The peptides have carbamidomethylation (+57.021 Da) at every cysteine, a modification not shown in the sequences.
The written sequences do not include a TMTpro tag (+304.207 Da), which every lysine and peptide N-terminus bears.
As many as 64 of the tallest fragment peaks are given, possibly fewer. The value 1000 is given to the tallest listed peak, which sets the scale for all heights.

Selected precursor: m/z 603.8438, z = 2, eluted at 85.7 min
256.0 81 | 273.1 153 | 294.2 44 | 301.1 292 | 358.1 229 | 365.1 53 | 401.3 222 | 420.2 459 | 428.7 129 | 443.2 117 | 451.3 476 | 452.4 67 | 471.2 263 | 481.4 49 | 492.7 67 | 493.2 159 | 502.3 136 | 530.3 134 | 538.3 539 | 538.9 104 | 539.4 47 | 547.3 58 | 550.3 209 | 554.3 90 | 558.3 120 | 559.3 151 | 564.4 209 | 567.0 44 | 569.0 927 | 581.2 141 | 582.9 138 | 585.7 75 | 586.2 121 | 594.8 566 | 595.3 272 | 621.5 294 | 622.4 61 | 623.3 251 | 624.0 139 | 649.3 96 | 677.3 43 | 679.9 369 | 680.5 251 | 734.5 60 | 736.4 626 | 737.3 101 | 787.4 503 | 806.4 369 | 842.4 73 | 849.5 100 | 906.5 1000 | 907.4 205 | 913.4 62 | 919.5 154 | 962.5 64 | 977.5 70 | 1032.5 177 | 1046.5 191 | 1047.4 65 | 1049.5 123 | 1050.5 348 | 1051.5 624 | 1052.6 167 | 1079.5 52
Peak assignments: y3 +LLR (401.3); y4 +E (530.3); y6 +WA (787.4); b1 +D (420.2); b3 +WA (677.3); b4 +E (806.4); b5 +L (919.5); b6 +L (1032.5); a3 (649.3); precursor-H2O^2 (594.8)
Matches:
1. DWAELLR (prob. 99%)
Mass error: +0.1 ppm | Share of listed intensity explained: 20% | Bond coverage: 5 of 6 | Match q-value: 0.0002 | From protein: Puitative transferase (KY5_6934, A0A291QK49) | Protein positions: 6-12 | Residues whose order the peaks leave open: W2-A3

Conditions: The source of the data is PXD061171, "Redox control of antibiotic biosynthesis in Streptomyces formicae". The sample originates from Streptomyces formicae. Conditions of this sample: material: whole-cell biomass; medium: SFM agar; time: 5 days growth. The enzyme used for digestion was trypsin. Instrument: Orbitrap Eclipse (fragmentation by CID). The fragment scans are low resolution (about ±0.5 m/z).